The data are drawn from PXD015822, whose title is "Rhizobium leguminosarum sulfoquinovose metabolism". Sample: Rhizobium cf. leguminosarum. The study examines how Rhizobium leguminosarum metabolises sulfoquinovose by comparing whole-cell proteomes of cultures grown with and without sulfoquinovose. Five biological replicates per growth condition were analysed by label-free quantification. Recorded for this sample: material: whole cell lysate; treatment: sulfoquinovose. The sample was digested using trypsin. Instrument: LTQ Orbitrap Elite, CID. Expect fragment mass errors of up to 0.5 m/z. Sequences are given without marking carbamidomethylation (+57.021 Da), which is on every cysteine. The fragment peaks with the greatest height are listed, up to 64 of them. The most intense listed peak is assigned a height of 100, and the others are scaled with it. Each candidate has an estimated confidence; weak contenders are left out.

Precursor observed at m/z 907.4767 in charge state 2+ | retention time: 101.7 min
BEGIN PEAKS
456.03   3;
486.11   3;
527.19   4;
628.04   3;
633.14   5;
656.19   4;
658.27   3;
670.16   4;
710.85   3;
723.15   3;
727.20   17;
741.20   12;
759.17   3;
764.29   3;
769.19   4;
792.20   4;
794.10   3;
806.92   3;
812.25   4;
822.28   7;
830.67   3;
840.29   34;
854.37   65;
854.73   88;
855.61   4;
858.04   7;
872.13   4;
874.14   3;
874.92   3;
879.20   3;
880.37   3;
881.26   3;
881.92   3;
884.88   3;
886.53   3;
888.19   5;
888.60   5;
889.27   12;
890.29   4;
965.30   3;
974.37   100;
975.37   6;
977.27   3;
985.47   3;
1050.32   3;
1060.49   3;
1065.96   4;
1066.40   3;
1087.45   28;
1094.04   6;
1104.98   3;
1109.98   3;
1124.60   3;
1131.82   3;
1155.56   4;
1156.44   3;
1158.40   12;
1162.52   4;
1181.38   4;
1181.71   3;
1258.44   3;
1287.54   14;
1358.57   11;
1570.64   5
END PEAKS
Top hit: AVADVAEALPLMFAGNPK, 99%
Modifications: none
Monoisotopic mass: 1812.9444 Da
Intensity explained: 44%
Bond coverage: 9 of 17
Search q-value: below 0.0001
Assigned peaks:
m/z 974.37: y9
m/z 840.29: b9
m/z 1087.45: y10
m/z 727.20: b8
m/z 1287.54: y12
m/z 1158.40: y11
m/z 1358.57: y13
m/z 975.37: y9 13C
m/z 1570.64: b16
m/z 633.14: y6
m/z 1181.38: b12
m/z 527.19: b6
m/z 656.19: b7
m/z 764.29: y7
m/z 1050.32: b11
m/z 456.03: b5
m/z 486.11: y5